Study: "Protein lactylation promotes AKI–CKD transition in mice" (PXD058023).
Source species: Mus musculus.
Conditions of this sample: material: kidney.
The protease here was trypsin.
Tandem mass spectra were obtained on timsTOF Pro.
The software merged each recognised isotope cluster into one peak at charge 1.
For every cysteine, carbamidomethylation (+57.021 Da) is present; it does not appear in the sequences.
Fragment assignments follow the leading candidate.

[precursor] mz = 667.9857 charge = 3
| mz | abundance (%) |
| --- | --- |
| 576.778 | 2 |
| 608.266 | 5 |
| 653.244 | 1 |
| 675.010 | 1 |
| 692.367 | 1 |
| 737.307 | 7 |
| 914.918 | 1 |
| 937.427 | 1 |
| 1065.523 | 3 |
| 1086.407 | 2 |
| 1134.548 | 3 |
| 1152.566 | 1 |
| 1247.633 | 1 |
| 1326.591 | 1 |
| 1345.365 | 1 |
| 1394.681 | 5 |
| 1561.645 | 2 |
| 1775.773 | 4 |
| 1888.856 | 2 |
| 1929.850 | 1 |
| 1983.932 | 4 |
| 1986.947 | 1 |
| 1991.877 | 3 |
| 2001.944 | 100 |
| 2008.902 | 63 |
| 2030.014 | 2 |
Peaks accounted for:
y4: 608.266
y5 +E: 737.307
y7 +SL: 937.427
y12: 1561.645
y13 +K[+86.0368]: 1775.773
y14 +L: 1888.856
b8: 1065.523
b9 +S: 1152.566
b9++: 576.778
b11 +LE: 1394.681
b9-H2O: 1134.548
b10-H2O: 1247.633
prec: 2001.944
Matches:
- LLK[+86.0368]NHDEESLECLCR, 0.90
Mods: hydroxyisobutyrylation on K3; Elemental formula: C82H136N24O30S2; Mass error: +2.8 ppm